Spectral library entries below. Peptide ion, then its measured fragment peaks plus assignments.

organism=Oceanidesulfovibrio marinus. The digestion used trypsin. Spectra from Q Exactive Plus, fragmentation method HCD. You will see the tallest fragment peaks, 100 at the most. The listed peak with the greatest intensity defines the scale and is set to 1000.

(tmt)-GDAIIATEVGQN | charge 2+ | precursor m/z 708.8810
101.071  114 = immonium Q
102.055  176 = immonium E
110.071  186
120.081  60
133.060  144 = y(1)
136.075  113
155.081  129
156.077  46
157.097  69
169.060  177
169.133  79
173.092  61
173.149  89
175.119  136
175.155  47
176.159  105
177.100  89
177.109  54
177.226  60
177.234  47
186.087  654
188.159  49
197.128  64
199.107  54
212.102  47
213.087  78
226.082  51
227.066  98
230.170  1000 = intact tag
231.097  137
243.108  222 = y(2)-18
244.092  367 = y(2)-17
248.180  122
261.118  212 = y(2)
261.157  105
268.165  133
283.103  98
284.087  90
284.124  84
285.154  174 = int. VGQ
287.191  58 = b(1)
301.113  325 = y(3)-17
301.672  61
303.222  105
315.258  49
318.140  176 = y(3)
331.217  464
343.254  56
350.214  288
374.259  106
376.185  106
376.275  584
385.734  226
400.181  79 = y(4)-17
402.219  97 = b(2)
402.253  803
417.208  120 = y(4)
427.252  616
436.256  76
464.739  57
473.254  161 = b(3)
473.328  53
491.773  240
537.323  291
539.337  398
558.344  77 = a(4)
565.317  936
586.338  720 = b(4)
595.340  58
637.303  60
651.851  64
652.421  89
675.377  49
686.407  223
699.420  905 = b(5)
754.475  61
763.414  74
764.422  76
770.460  411 = b(6)
850.522  616
851.525  950
853.501  154 = b(7)-18
871.514  177 = b(7)
876.502  84
877.505  173
928.469  54
972.553  77 = a(8)
982.539  141 = b(8)-18
1000.549  428 = b(8)
1013.586  135
1014.591  239
1040.567  99
1085.622  196
1099.623  160 = b(9)
1156.638  51 = b(10)
1186.677  131
1257.713  280
1258.712  316
1260.718  235
1261.714  255
Match confidence: very strong, 99%

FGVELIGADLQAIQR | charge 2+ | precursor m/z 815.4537
101.071  78 = immonium Q
120.081  143 = immonium F
136.076  56
157.097  106
159.091  79
173.149  95
175.119  195 = y(1)
175.156  63
176.159  153
188.159  71
199.180  70
201.123  54
203.862  82
203.874  65
205.097  223 = b(2)
215.139  54
218.150  54
227.175  59
229.118  114
230.170  1000
243.134  110
244.092  52
248.180  63
255.108  55
259.144  69
273.212  123
286.138  127
303.177  80 = y(2)
303.222  65
304.165  171 = b(3)
329.239  53
331.216  116
342.202  55
376.275  807
399.223  98
416.262  50 = y(3)
433.207  170 = b(4)
446.244  664
448.240  197
473.328  62
487.299  79 = y(4)
489.359  390
501.269  113
518.296  115 = a(5)
546.291  96 = b(5)
547.293  100
575.286  317
586.293  102
586.794  204
602.443  274
615.356  59 = y(5)
650.823  63
682.920  140
715.527  147
716.530  162
728.440  183 = y(6)
746.413  80
764.386  82
771.483  66
771.983  221
772.485  340
785.424  52
787.444  58
794.110  213
794.447  195
794.778  120
800.467  50
800.801  77
807.903  75
808.404  107
809.138  118
809.471  281
809.803  184
829.614  55
843.466  96 = y(7)
864.445  96
864.945  172
900.449  110
901.454  153
914.503  93 = y(8)
915.639  58
916.646  82
920.986  109
921.487  229
934.565  110
935.067  266
971.526  615 = y(9)
977.525  59
978.030  159
990.582  50
999.084  75
999.587  204
1034.573  70
1057.099  57
1084.609  277 = y(10)
1107.623  62
1143.143  149
1143.644  408
1182.661  94
1197.693  90 = y(11)
Match confidence: very strong, 99%

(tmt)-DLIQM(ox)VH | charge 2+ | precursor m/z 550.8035
101.071  29 = immonium Q
102.055  15
104.053  15 = immonium M
110.071  323 = immonium H
112.087  12
120.081  50
133.086  32
136.076  41
149.045  154
156.077  625 = y(1)
167.055  258
175.119  42
176.159  14
177.112  12
186.087  17
189.123  27
209.139  12
212.103  15
220.513  12
220.527  27
221.084  480
222.084  46
223.064  13
225.042  461
226.043  47
227.022  69
230.170  214 = intact tag
237.135  21 = y(2)-18
239.084  14
239.094  1000
240.095  120
248.180  45
255.145  73 = y(2)
260.160  23
273.212  37
281.050  50
285.010  16
285.156  25
286.186  29
287.681  29
295.102  246
299.061  321
301.207  210
306.705  34
313.113  65
322.184  16
338.182  23 = y(3)-64
343.723  16
344.223  44
345.196  26 = b(1)
350.215  66
355.069  69
357.229  13
359.027  28
369.121  195
376.275  175
386.295  75
391.733  27
402.181  14 = y(3)
414.290  241
423.732  40
433.297  15
458.281  59 = b(2)
473.328  14
475.343  90
476.276  19
490.319  39
504.221  25
505.293  18
518.802  234 = precursor-64^2
528.964  47
529.303  38
529.635  18
533.274  12
539.300  19
541.796  15 = precursor-18^2
541.853  12
543.367  18 = a(3)
569.342  31
571.364  127 = b(3)
589.389  17
612.401  24
628.317  13
671.431  15 = a(4)
676.318  13
686.439  265
692.314  14
699.423  139 = b(4)
713.452  16
741.395  22
782.460  123 = b(5)-64
789.402  14
799.526  28
846.458  74 = b(5)
870.563  13
881.530  62 = b(6)-64
941.596  31
942.602  40
943.602  46
945.513  28
Match confidence: very strong, 99%